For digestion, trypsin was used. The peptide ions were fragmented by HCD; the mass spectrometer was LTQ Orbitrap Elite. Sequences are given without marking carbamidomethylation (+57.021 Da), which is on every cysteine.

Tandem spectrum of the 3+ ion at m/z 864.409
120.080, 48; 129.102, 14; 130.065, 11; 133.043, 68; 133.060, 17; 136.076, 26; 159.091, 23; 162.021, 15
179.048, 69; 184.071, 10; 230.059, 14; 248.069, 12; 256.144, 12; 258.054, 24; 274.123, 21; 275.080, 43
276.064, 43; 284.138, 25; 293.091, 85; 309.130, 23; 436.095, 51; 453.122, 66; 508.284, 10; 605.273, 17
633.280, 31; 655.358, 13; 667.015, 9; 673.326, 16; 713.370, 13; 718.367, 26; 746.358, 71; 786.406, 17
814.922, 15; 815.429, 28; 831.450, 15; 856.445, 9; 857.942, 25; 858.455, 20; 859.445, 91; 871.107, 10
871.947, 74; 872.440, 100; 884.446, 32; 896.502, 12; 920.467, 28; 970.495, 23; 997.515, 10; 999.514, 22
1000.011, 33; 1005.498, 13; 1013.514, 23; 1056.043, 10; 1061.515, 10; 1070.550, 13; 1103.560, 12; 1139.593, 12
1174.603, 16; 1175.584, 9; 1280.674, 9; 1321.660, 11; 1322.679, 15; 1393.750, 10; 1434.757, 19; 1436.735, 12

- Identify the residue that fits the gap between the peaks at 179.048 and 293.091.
  The peaks are 114.043 apart, matching asparagine (N) with residue mass 114.043.

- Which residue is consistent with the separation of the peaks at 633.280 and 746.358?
  For a gap of 113.078, the match is leucine or isoleucine (L/I), with residue mass 113.084.

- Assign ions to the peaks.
  120.080 is immonium F, 133.043 is immonium C(cam), 159.091 is immonium W, 179.048 is y1, 256.144 is internal PW-CO, 274.123 is internal LC, 275.080 is y2-H2O, 276.064 is y2-NH3, 284.138 is internal PW, 293.091 is y2, 309.130 is internal HGN, 436.095 is y3-NH3, 453.122 is y3, 633.280 is b6, 718.367 is a7, 746.358 is b7, 786.406 is b14^2+, 814.922 is b15^2+, 815.429 is b15^2+ isotope, 831.450 is a8, 859.445 is b8, 871.947 is b16^2+, 920.467 is b17^2+, 1013.514 is b18^2+, 1103.560 is b10, 1174.603 is b11, 1321.660 is b12, 1434.757 is b13

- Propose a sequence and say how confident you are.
  GFFGSHLLPFAFLHGNPWLCNC
Reliability: 99%
Not ruled out: none in contention

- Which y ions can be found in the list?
  y1, y2 and y3.

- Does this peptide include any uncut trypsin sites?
  No missed cleavages.